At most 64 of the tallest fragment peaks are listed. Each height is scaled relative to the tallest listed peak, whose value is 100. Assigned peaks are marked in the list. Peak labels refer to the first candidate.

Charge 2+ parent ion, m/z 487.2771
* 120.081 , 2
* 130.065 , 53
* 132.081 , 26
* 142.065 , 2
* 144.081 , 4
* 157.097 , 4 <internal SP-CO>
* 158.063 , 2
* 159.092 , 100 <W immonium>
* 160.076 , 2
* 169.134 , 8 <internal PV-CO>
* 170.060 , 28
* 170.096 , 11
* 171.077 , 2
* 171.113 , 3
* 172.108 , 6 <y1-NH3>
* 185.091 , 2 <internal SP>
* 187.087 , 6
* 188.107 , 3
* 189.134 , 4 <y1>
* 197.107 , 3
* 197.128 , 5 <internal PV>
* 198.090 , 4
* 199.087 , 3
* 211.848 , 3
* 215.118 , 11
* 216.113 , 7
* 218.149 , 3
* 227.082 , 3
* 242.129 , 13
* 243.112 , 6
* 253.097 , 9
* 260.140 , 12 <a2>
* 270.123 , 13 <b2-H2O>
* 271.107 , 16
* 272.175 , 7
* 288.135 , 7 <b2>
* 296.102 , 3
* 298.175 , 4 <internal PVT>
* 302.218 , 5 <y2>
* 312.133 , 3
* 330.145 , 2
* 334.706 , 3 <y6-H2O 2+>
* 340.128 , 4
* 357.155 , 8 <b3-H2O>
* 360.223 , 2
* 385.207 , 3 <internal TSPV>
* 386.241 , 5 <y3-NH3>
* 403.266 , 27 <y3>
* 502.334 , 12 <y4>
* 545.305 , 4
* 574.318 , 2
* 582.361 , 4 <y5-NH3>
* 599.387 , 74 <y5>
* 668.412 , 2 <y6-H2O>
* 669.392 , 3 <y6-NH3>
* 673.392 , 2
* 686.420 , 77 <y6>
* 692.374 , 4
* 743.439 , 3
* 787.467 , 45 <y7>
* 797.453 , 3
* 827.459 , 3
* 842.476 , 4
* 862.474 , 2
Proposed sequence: WTSPVTIR[Methyl]
Posterior probability: 0.90
Could also be: n/a
PTMs: methylation on R8
Formula: C45H72N12O12
Error: +0.4 ppm
Precursor neutral mass: 972.540 Da
Residues whose order the peaks leave open: none

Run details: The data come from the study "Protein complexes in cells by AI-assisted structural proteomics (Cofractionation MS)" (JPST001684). Species sampled: Bacillus subtilis subsp. subtilis str. 168. The sample: strain: 168. Proteins were digested with trypsin. The mass spectrometer used for acquisition was Q Exactive.